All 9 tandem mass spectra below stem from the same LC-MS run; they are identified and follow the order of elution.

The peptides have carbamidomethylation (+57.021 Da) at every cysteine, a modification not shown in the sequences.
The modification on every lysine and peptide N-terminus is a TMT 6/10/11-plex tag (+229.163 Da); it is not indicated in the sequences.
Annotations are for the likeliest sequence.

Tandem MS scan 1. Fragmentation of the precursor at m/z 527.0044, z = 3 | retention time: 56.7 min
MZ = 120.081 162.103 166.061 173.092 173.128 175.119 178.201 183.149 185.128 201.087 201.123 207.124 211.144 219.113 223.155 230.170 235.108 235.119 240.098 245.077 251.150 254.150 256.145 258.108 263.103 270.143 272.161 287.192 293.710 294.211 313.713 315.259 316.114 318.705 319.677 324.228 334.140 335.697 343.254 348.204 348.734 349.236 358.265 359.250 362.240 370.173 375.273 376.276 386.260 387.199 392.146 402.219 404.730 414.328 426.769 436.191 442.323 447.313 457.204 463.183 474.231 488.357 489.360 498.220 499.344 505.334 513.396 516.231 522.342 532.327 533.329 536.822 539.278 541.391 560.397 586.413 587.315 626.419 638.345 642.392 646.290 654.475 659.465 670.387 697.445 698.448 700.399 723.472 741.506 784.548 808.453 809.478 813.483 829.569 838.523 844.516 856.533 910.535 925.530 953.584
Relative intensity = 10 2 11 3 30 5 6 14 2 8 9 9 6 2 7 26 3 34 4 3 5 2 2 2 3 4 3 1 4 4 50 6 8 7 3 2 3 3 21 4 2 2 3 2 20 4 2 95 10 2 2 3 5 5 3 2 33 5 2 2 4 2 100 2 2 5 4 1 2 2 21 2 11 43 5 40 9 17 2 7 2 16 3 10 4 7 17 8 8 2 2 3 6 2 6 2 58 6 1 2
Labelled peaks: 376.28 y1 +K; 489.36 y2 +I; 626.42 y3 +H; 313.71 y3²⁺; 723.47 y4 +P; 362.24 y4²⁺; 925.53 y6 +SD; 343.25 b1 +L; 442.32 b2 +V; 541.39 b3 +V; 654.48 b4 +I; 741.51 b5 +S; 856.53 b6 +D; 953.58 b7 +P; 358.27 y1-H2O; 359.25 y1-NH3; 838.52 b6-H2O; 536.82 b8-H2O²⁺; 315.26 a1; 414.33 a2; 513.40 a3; 173.13 IS-CO internal; 201.12 IS internal; 207.12 PH-CO internal; 223.16 HI-CO internal; 235.12 PH internal; 251.15 HI internal; 348.20 PHI internal; 230.17 tag ion
Match: LVVISDPHIK
Reliability: high
Could also be: none
Bond coverage: 9 of 9
Protein: Neutral alpha-glucosidase C (Ganc, Q8BVW0)
Measured neutral mass: 1577.991 Da

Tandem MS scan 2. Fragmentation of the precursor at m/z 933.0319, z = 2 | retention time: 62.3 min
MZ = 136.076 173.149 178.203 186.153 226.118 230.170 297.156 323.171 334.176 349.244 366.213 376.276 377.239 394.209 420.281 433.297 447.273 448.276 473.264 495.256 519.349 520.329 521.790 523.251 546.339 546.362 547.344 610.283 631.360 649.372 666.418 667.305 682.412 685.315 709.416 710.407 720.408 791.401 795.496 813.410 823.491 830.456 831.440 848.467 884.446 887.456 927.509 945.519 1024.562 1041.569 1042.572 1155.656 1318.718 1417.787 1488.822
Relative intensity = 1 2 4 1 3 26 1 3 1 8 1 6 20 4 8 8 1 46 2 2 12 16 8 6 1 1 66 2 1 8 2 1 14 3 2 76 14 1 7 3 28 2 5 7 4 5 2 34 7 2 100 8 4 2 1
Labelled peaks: 376.28 y1 +K; 433.30 y2 +G; 520.33 y3 +S; 649.37 y4 +E; 720.41 y5 +A; 848.47 y6 +Q; 945.52 y7 +P; 473.26 y7²⁺; 1042.57 y8 +P; 521.79 y8²⁺; 1155.66 y9 +L; 1318.72 y10 +Y; 1417.79 y11 +V; 1488.82 y12 +A; 377.24 b1 +F; 448.28 b2 +A; 547.34 b3 +V; 710.41 b4 +Y; 823.49 b5 +L; 631.36 y4-H2O; 830.46 y6-H2O; 831.44 y6-NH3; 927.51 y7-H2O; 1024.56 y8-H2O; 349.24 a1; 420.28 a2; 519.35 a3; 682.41 a4; 795.50 a5; 226.12 PQ internal; 297.16 PQA internal; 323.17 PPQ internal; 334.18 AVY internal; 394.21 PPQA internal; 523.25 PPQAE internal; 610.28 PPQAES internal; 136.08 imm Y; 230.17 tag ion
Match: FAVYLPPQAESGK
Reliability: high
Could also be: none
Bond coverage: 12 of 12
Protein: S-formylglutathione hydrolase (Esd, Q9R0P3)
Measured neutral mass: 1864.049 Da

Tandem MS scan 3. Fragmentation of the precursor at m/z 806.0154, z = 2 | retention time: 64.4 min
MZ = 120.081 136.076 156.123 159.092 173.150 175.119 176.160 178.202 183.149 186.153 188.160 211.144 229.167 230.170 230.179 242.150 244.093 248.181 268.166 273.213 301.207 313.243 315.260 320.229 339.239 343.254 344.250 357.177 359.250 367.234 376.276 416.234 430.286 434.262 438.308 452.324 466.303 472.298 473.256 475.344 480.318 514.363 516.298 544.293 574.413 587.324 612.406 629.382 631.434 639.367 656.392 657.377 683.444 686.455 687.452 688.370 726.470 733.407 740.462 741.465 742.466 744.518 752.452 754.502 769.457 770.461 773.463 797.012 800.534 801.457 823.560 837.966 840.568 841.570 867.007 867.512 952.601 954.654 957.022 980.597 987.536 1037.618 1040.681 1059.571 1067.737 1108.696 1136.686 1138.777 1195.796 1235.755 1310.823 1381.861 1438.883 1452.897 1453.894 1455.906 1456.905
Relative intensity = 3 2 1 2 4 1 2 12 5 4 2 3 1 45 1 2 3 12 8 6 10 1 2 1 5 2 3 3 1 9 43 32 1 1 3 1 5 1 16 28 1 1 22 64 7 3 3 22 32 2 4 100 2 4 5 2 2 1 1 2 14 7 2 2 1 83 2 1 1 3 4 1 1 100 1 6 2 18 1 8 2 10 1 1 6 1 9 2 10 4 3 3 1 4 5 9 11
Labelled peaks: 376.28 y1 +K; 475.34 y2 +V; 574.41 y3 +V; 631.43 y4 +G; 744.52 y5 +I; 841.57 y6 +P; 954.65 y7 +L; 1067.74 y8 +L; 1138.78 y9 +A; 1195.80 y10 +G; 1310.82 y11 +D; 301.21 b1 +A; 416.23 b2 +D; 473.26 b3 +G; 544.29 b4 +A; 657.38 b5 +L; 770.46 b6 +L; 867.51 b7 +P; 980.60 b8 +I; 1037.62 b9 +G; 1136.69 b10 +V; 1235.76 b11 +V; 359.25 y1-NH3; 639.37 b5-H2O; 752.45 b6-H2O; 273.21 a1; 516.30 a4; 629.38 a5; 742.47 a6; 952.60 a8; 1108.70 a10; 797.01 precursor-H2O²⁺; 183.15 LP-CO internal; 211.14 LP internal; 242.15 GAL internal; 244.09 DGA internal; 268.17 PIG internal; 357.18 DGAL internal; 367.23 PIGV internal; 466.30 PIGVV internal; 230.17 tag ion
Match: ADGALLPIGVVK
Reliability: high
Could also be: none
Bond coverage: 11 of 11
Protein: Intercellular adhesion molecule 1 (Icam1, P13597)
Measured neutral mass: 1610.016 Da

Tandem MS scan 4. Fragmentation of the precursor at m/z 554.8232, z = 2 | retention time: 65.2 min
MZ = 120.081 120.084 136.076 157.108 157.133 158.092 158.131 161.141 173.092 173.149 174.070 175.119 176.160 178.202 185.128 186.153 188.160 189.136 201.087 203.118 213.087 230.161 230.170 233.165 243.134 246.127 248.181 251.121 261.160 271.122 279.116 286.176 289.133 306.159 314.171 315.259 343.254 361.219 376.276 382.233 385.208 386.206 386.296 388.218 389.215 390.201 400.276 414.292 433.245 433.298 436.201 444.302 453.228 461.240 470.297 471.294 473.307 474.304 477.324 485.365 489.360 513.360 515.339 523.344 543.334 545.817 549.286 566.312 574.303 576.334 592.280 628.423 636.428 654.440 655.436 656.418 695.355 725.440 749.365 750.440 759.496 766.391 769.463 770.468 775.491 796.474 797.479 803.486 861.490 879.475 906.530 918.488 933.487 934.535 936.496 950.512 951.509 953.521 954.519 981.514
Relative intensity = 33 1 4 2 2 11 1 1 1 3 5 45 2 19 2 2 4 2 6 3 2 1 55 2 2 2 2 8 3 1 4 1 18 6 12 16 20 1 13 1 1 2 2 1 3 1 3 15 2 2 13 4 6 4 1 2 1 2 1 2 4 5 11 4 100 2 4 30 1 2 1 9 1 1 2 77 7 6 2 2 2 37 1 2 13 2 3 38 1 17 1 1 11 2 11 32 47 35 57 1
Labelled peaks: 175.12 y1 +R; 306.16 y2 +M; 453.23 y3 +F; 566.31 y4 +I; 695.36 y5 +E; 766.39 y6 +A; 343.25 b1 +I; 414.29 b2 +A; 543.33 b3 +E; 656.42 b4 +I; 803.49 b5 +F; 934.54 b6 +M; 157.11 y1-H2O; 158.09 y1-NH3; 289.13 y2-NH3; 436.20 y3-NH3; 549.29 y4-NH3; 749.37 y6-NH3; 315.26 a1; 386.30 a2; 515.34 a3; 628.42 a4; 775.49 a5; 906.53 a6; 545.82 precursor-H2O²⁺; 173.09 AE-CO internal; 201.09 AE internal; 233.17 IF-CO internal; 243.13 EI internal; 251.12 FM-CO internal; 261.16 IF internal; 279.12 FM internal; 314.17 AEI internal; 390.20 EIF internal; 461.24 AEIF internal; 120.08 imm F; 230.17 tag ion
Match: IAEIFMR
Reliability: high
Could also be: none
Bond coverage: 6 of 6
Protein: Peroxisomal 2,4-dienoyl-CoA reductase [(3E)-enoyl-CoA-producing] (Decr2, Q9WV68)
Measured neutral mass: 1107.632 Da

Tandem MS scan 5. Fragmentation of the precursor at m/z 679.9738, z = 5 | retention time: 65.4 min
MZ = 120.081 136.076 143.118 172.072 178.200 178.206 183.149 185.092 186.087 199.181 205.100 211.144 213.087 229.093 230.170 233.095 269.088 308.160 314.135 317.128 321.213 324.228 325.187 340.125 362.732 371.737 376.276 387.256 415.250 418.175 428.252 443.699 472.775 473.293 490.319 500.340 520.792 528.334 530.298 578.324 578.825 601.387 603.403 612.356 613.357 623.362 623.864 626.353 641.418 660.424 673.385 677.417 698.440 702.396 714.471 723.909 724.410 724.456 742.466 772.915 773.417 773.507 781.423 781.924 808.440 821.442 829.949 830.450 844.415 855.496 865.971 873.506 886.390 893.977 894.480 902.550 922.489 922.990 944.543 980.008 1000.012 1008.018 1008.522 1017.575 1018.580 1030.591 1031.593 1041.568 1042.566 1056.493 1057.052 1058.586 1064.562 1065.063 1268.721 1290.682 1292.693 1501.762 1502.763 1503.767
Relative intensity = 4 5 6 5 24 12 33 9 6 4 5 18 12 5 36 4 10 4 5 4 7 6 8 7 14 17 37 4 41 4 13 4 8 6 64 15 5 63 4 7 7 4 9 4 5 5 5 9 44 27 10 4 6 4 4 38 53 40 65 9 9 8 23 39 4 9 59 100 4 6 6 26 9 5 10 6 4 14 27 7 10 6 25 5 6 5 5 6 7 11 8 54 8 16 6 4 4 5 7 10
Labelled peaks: 376.28 y1 +K; 490.32 y2 +N; 603.40 y3 +L; 660.42 y4 +G; 773.51 y5 +L; 387.26 y5²⁺; 902.55 y6 +E; 1017.58 y7 +D; 673.39 y10²⁺ +TAR; 723.91 y11²⁺ +T; 781.42 y12²⁺ +D; 829.95 y13²⁺ +P; 893.98 y15²⁺ +GA; 922.49 y16²⁺ +G; 1008.02 y18²⁺ +GN; 1064.56 y19²⁺ +I; 415.25 b2 +GQ; 528.33 b3 +I; 641.42 b4 +L; 742.47 b5 +T; 873.51 b6 +M; 944.54 b7 +A; 1058.59 b8 +N; 1268.72 b10 +PI; 473.29 y2-NH3; 578.83 y8-NH3²⁺; 772.92 y12-NH3²⁺; 821.44 y13-NH3²⁺; 724.46 b5-H2O; 855.50 b6-H2O; 1041.57 b8-NH3; 500.34 a3; 714.47 a5; 1030.59 a8; 172.07 GN internal; 183.15 PI-CO internal; 185.09 PD-CO internal; 186.09 AN internal; 205.10 TM-CO internal; 211.14 PI internal; 213.09 PD internal; 229.09 GNG internal; 233.10 TM internal; 314.14 PDT internal; 317.13 MAN internal; 324.23 PII internal; 325.19 NPI internal; 418.18 TMAN internal; 230.17 tag ion; 724.41 y11²⁺ 13C; 773.42 y12-NH3²⁺ 13C; 781.92 y12²⁺ 13C; 830.45 y13²⁺ 13C; 894.48 y15²⁺ 13C; 1018.58 y7 13C; 1031.59 a8 13C; 1042.57 b8-NH3 13C; 1065.06 y19²⁺ 13C
Match: GQILTMANPIIGNGGAPDTTARDELGLNK
Reliability: high
Could also be: none
Bond coverage: 22 of 28
Protein: Carbamoyl-phosphate synthase [ammonia], mitochondrial (Cps1, Q8C196)
Measured neutral mass: 3394.833 Da

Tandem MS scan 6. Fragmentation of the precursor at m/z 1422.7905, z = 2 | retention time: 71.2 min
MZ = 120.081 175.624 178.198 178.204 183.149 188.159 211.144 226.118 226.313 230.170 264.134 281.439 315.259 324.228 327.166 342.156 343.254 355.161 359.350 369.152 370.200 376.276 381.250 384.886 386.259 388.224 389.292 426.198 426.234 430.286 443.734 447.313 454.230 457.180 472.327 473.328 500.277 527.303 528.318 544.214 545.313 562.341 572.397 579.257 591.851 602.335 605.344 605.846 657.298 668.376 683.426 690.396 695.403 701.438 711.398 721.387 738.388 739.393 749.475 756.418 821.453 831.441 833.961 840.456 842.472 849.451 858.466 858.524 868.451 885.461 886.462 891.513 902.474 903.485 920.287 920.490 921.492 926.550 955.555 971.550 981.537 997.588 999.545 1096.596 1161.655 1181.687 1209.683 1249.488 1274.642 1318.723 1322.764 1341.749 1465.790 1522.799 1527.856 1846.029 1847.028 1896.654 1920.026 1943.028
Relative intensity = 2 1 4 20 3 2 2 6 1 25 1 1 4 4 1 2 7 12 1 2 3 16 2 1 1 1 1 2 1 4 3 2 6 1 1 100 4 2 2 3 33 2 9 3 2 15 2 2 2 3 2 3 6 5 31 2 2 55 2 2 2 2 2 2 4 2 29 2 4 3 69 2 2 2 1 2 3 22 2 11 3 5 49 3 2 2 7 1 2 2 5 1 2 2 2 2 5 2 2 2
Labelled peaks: 376.28 y1 +K; 473.33 y2 +P; 572.40 y3 +V; 701.44 y4 +E; 926.55 y6 +PQ; 997.59 y7 +A; 1318.72 y10 +GTY; 1465.79 y11 +F; 1522.80 y12 +G; 1846.03 y15 +PIL; 343.25 b1 +L; 430.29 b2 +S; 545.31 b3 +D; 602.34 b4 +G; 739.39 b5 +H; 886.46 b6 +F; 999.55 b7 +I; 1096.60 b8 +P; 1209.68 b9 +I; 1322.76 b10 +L; 690.40 b11²⁺ +G; 683.43 y4-H2O; 971.55 y16-NH3²⁺; 527.30 b3-H2O; 721.39 b5-H2O; 868.45 b6-H2O; 981.54 b7-H2O; 833.96 b14-H2O²⁺; 315.26 a1; 711.40 a5; 858.47 a6; 1181.69 a9; 183.15 IP-CO internal; 211.14 IP internal; 226.12 PQ internal; 324.23 IPI internal; 342.16 GHF internal; 355.16 PQE internal; 381.25 PILG internal; 426.20 APQE internal; 454.23 PQEV internal; 457.18 DGHF internal; 528.32 PILGF internal; 120.08 imm F; 230.17 tag ion
Match: LSDGHFIPILGFGTYAPQEVPK
Reliability: high
Could also be: none
Bond coverage: 18 of 21
Protein: Estradiol 17 beta-dehydrogenase 5 (Akr1c6, P70694)
Measured neutral mass: 2843.566 Da

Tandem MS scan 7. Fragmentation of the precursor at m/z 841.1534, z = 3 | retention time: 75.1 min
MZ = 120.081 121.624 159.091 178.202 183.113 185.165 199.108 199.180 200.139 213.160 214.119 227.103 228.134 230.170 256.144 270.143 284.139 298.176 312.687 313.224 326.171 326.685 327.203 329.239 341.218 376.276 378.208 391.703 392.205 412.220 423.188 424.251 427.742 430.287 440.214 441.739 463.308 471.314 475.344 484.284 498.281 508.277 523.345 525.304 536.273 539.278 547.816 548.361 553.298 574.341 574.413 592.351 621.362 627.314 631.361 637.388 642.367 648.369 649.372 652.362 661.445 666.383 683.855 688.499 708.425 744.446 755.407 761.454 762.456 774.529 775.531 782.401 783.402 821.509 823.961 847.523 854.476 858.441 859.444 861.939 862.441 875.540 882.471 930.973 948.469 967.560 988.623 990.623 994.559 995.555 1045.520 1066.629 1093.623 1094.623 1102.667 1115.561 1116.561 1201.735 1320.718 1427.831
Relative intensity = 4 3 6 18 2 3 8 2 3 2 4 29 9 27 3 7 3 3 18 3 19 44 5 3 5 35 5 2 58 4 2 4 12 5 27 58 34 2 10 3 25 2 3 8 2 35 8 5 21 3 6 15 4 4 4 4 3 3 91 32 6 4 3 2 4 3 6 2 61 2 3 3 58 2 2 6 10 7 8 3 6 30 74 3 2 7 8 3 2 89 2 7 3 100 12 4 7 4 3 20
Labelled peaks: 376.28 y1 +K; 463.31 y2 +S; 592.35 y3 +E; 649.37 y4 +G; 762.46 y5 +L; 875.54 y6 +L; 988.62 y7 +L; 1102.67 y8 +N; 1201.74 y9 +V; 1427.83 y11 +PE; 424.25 b2 +GH; 539.28 b3 +D; 270.14 b3²⁺; 652.36 b4 +I; 326.69 b4²⁺; 783.40 b5 +M; 392.21 b5²⁺; 882.47 b6 +V; 441.74 b6²⁺; 995.56 b7 +L; 498.28 b7²⁺; 1094.62 b8 +V; 547.82 b8²⁺; 1320.72 b10 +PE; 823.96 b13²⁺ +VNL; 574.34 y3-H2O; 631.36 y4-H2O; 744.45 y5-H2O; 755.41 a5; 854.48 a6; 967.56 a7; 1066.63 a8; 185.17 VL-CO internal; 199.11 PE-CO internal; 200.14 NL-CO internal; 213.16 VL internal; 214.12 VN internal; 227.10 PE internal; 228.13 NL internal; 326.17 VPE internal; 327.20 VNL internal; 341.22 NLL internal; 440.21 PEVN internal; 553.30 PEVNL internal; 666.38 PEVNLL internal; 230.17 tag ion
Match: GHDIMVLVPEVNLLLGESK
Reliability: high
Could also be: none
Bond coverage: 16 of 18
Measured neutral mass: 2520.438 Da

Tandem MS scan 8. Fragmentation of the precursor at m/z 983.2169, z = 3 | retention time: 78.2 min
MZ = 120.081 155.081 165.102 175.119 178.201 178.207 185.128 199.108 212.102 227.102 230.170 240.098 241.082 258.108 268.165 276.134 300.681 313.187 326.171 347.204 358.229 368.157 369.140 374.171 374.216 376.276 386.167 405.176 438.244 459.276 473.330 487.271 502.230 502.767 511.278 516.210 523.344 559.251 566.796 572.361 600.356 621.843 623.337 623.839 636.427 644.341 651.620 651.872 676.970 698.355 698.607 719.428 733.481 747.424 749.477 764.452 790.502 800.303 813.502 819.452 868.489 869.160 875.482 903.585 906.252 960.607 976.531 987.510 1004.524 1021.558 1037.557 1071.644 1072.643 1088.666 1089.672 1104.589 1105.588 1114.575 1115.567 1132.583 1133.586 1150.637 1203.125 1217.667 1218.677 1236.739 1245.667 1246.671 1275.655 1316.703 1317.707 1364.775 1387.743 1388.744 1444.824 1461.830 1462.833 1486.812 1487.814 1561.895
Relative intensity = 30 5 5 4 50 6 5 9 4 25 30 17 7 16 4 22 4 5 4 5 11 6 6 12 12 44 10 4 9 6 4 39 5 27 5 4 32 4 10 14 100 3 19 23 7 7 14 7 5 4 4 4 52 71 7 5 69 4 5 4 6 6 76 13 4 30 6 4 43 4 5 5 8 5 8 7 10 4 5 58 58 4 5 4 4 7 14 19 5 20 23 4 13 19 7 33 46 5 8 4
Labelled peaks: 376.28 y1 +K; 523.34 y2 +F; 636.43 y3 +L; 733.48 y4 +P; 790.50 y5 +G; 903.59 y6 +L; 960.61 y7 +G; 1088.67 y8 +Q; 1364.78 y10 +EF; 1461.83 y11 +P; 358.23 b1 +Q; 487.27 b2 +E; 600.36 b3 +I; 747.42 b4 +F; 875.48 b5 +Q; 1004.52 b6 +E; 1132.58 b7 +Q; 1245.67 b8 +L; 1316.70 b9 +A; 1387.74 b10 +A; 1486.81 b11 +V; 1071.64 y8-NH3; 1114.58 b7-H2O; 1115.57 b7-NH3; 459.28 a2; 572.36 a3; 719.43 a4; 976.53 a6; 1104.59 a7; 1217.67 a8; 155.08 GP internal; 185.13 LA internal; 199.11 PE-CO internal; 227.10 PE internal; 240.10 QE-H2O internal; 258.11 QE internal; 268.17 AVP internal; 276.13 FQ internal; 313.19 QLA internal; 326.17 VPE internal; 368.16 QEQ-H2O internal; 374.17 PEF internal; 386.17 QEQ internal; 405.18 FQE internal; 502.23 PEFQ internal; 559.25 PEFQG internal; 120.08 imm F; 230.17 tag ion; 1133.59 b7 13C; 1218.68 a8 13C; 1246.67 b8 13C; 1317.71 b9 13C; 1388.74 b10 13C; 1462.83 y11 13C; 1487.81 b11 13C
Match: QEIFQEQLAAVPEFQGLGPLFK
Reliability: high
Could also be: none
Bond coverage: 20 of 21
Protein: Coatomer subunit gamma-1 (Copg1, Q9QZE5)
Measured neutral mass: 2946.629 Da

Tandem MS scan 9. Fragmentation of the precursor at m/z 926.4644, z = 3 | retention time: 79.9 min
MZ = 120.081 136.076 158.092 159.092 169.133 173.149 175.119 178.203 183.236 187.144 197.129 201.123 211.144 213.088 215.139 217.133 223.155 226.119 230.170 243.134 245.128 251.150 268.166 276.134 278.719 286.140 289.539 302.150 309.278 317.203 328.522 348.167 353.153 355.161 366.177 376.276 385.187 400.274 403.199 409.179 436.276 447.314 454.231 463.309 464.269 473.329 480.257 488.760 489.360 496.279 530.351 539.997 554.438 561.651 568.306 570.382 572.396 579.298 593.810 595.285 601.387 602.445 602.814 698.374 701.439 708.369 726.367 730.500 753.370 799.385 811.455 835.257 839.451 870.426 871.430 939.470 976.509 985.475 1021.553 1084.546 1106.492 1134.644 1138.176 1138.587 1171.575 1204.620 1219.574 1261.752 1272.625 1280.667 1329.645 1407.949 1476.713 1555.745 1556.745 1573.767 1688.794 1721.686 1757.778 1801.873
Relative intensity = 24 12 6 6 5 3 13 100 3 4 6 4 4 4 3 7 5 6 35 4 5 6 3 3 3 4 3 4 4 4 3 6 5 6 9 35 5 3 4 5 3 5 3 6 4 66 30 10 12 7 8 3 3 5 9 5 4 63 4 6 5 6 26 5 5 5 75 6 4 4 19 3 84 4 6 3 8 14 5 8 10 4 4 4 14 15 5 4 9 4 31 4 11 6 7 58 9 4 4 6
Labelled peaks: 175.12 y1 +R; 480.26 y4 +SAF; 595.29 y5 +D; 708.37 y6 +L; 871.43 y7 +Y; 985.48 y8 +N; 1084.55 y9 +V; 1171.58 y10 +S; 1272.63 y11 +T; 1329.65 y12 +G; 1476.71 y13 +F; 1573.77 y14 +P; 1688.79 y15 +D; 1801.87 y16 +L; 317.20 b1 +S; 464.27 b2 +F; 579.30 b3 +D; 726.37 b4 +F; 839.45 b5 +I; 976.51 b6 +H; 488.76 b6²⁺; 1204.62 b8 +LD; 602.81 b8²⁺; 158.09 y1-NH3; 1555.75 y14-H2O; 1556.75 y14-NH3; 593.81 b8-H2O²⁺; 436.28 a2; 698.37 a4; 811.46 a5; 213.09 DP internal; 217.13 PF-CO internal; 223.16 IH-CO internal; 245.13 PF internal; 251.15 IH internal; 302.15 PFG internal; 366.18 HLD internal; 403.20 PFGT internal; 120.08 imm F; 136.08 imm Y; 230.17 tag ion
Match: SFDFIHLDPFGTSVNYLDSAFR
Reliability: high
Could also be: none
Bond coverage: 19 of 21
Protein: tRNA (guanine(27)-N(2))-dimethyltransferase (Trmt1l, A2RSY6)
Measured neutral mass: 2776.371 Da

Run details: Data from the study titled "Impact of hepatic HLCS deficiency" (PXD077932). Origin (species): Mus musculus. Protein digestion was performed with trypsin. The fragmentation method was HCD, and the measurements were made on Orbitrap Fusion Lumos.